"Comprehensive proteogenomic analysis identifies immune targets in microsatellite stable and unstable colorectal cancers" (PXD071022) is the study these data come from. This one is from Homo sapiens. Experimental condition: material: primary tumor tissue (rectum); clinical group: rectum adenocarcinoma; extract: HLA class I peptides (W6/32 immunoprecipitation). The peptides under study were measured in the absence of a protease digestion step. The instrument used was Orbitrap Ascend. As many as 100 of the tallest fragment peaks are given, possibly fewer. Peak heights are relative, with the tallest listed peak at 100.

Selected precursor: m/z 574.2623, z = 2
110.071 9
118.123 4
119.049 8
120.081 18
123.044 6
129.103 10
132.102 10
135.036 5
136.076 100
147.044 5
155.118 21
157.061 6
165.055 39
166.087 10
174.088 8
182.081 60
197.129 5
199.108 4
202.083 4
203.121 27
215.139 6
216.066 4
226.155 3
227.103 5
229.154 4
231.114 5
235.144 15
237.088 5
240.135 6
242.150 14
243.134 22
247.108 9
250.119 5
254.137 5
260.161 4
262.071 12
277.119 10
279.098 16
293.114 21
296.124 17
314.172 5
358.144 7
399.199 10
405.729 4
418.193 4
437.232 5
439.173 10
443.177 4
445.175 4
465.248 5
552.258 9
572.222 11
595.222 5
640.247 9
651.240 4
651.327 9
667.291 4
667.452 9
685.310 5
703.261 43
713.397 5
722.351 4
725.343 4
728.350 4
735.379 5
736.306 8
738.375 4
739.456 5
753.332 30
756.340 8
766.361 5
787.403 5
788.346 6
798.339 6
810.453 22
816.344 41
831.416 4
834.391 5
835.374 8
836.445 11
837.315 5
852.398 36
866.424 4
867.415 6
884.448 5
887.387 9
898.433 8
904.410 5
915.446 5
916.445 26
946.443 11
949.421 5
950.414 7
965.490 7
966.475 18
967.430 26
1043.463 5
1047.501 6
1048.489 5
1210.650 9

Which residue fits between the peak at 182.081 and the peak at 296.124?
The gap comes to 114.043. The residue that fits is asparagine (N), residue mass 114.043.

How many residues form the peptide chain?
Peptide length = 9 residues.

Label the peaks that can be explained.
imm H at 110.07 | imm Y at 136.08 | a2 at 174.09 | y1 at 182.08 | b2 at 202.08 | y2-17 at 279.10 | y2 at 296.12 | b7-17^2 at 418.19 | internal-WHL at 437.23 | internal-DWH at 439.17 | internal-DWHL at 552.26 | b5 at 640.25 | b6-17 at 736.31 | b6 at 753.33 | y6 at 831.42 | b7-18 at 834.39 | b7-17 at 835.37 | b7 at 852.40 | y7 at 946.44 | b8-17 at 949.42

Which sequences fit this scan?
{"NSDWHLVNY": "99%"}

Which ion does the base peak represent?
The ion imm Y gives the peak at m/z 136.076; it corresponds to the immonium ion of tyrosine.

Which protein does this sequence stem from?
Dedicator of cytokinesis protein 9 (DOCK9, Q9BZ29), residues 118 to 126.